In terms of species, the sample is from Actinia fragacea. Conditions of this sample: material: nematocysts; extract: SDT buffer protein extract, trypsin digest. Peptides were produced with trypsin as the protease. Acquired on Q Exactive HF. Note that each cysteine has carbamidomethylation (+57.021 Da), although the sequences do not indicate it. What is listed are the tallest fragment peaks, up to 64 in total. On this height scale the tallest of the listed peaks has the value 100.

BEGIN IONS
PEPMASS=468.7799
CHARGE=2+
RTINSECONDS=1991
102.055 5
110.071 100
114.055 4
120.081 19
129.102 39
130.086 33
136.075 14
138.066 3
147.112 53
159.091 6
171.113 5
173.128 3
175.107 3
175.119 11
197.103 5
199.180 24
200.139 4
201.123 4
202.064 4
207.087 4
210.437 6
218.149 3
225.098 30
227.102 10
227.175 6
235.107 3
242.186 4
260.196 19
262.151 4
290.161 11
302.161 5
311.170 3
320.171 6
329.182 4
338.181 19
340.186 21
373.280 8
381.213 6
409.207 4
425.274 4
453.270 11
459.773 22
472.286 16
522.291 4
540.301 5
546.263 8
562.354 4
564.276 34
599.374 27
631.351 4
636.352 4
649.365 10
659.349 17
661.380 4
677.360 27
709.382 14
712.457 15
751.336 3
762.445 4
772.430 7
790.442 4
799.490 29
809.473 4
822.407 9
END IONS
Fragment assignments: imm(H) 110.071, y1-H2O 129.102, y1-NH3 130.086, y1 147.112, internal LL-CO 199.180, internal LL 227.175, y2-H2O 242.186, y2 260.196, y3 373.280, precursor-H2O 2+ 459.773, b5-H2O 546.263, b5 564.276, a6 649.365, b6-H2O 659.349, b6 677.360, a7 762.445, b7-H2O 772.430, b7 790.442, y7 799.490
Peptide: HTPLDLLK
Reliability: high, 90%
Next best: n/a
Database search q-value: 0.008